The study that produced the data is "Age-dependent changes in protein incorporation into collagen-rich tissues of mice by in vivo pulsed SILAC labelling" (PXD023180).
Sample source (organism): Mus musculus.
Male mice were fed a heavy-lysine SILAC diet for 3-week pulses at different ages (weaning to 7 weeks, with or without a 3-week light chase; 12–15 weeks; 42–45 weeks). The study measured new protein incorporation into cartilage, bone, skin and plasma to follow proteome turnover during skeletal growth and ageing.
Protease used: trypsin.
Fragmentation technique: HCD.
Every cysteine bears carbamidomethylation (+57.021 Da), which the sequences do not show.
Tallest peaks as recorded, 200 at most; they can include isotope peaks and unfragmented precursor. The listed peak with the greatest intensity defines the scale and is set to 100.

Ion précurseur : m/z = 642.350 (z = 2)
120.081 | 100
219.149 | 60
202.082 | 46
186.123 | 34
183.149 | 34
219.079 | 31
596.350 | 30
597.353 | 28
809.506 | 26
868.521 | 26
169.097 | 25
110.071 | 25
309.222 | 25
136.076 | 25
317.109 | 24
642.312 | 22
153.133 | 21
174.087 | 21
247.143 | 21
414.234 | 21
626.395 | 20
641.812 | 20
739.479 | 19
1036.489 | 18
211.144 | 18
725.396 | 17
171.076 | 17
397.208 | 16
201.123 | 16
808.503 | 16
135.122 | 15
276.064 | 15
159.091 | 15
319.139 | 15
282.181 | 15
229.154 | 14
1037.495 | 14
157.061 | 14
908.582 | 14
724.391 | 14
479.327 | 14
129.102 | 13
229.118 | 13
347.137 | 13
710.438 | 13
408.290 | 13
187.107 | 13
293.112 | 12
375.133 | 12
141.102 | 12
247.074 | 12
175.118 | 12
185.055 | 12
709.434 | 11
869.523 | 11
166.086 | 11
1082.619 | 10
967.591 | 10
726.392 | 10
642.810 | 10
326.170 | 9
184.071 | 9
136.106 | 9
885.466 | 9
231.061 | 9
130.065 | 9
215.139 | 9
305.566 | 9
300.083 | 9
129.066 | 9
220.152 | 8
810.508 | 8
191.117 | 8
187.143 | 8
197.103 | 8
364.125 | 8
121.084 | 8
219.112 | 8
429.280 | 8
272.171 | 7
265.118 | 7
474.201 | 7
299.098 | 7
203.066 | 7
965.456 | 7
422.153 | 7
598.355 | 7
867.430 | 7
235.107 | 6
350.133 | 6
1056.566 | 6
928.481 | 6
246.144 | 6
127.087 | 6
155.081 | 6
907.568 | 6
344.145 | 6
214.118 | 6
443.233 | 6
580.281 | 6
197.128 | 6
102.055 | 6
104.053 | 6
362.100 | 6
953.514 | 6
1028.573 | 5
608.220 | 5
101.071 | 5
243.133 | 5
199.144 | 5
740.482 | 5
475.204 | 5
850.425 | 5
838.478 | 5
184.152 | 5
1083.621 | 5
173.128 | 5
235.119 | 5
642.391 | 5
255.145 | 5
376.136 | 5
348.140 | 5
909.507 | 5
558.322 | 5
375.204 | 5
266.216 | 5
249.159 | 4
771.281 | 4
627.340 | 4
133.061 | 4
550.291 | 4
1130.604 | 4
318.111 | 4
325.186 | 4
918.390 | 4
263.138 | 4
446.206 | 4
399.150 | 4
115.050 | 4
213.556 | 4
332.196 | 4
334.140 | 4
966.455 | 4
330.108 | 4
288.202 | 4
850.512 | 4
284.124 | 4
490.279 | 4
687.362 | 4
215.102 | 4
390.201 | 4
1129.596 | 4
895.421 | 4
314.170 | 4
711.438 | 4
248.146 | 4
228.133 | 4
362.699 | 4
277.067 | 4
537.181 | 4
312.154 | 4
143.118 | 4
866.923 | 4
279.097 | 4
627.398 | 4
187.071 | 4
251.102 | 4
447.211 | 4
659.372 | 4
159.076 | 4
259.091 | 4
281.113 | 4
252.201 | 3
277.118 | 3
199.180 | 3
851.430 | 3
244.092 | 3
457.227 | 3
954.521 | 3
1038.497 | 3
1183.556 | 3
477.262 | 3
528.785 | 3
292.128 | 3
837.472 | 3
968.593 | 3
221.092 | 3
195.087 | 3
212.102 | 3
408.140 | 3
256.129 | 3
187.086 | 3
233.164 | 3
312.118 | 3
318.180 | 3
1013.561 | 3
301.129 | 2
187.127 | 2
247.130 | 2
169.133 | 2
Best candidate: NSDVEIFAVGVK(+6)
Confidence in the match: firm
PTMs: a heavy SILAC label on K12; Formula: C51[13C]6H92N14O19; Theoretical neutral mass: 1282.6864 Da; Backbone bonds with an ion: 10 of 11; Precursor neutral mass: 1282.685 Da; Residues the ladder does not order: N1-S2
Peak assignments:
mz,ion
153.13,y1+ +K(+6)
252.20,y2+ +V
309.22,y3+ +G
408.29,y4+ +V
479.33,y5+ +A
626.40,y6+ +F
739.48,y7+ +I
868.52,y8+ +E
967.59,y9+ +V
1082.62,y10+ +D
202.08,b2+ +NS
317.11,b3+ +D
135.12,y1-H2O+
136.11,y1-NH3+
850.51,y8-H2O+
184.07,b2-H2O+
185.06,b2-NH3+
299.10,b3-H2O+
300.08,b3-NH3+
399.15,b4-NH3+
174.09,a2+
228.13,int AVG
318.18,int FAV
332.20,int IFA
344.15,int DVE
375.20,int FAVG
390.20,int EIF
457.23,int DVEI
102.06,immonium E
120.08,immonium F
121.08,immonium F isotope
318.11,b3+ isotope
627.40,y6+ isotope
740.48,y7+ isotope
869.52,y8+ isotope
968.59,y9+ isotope
1083.62,y10+ isotope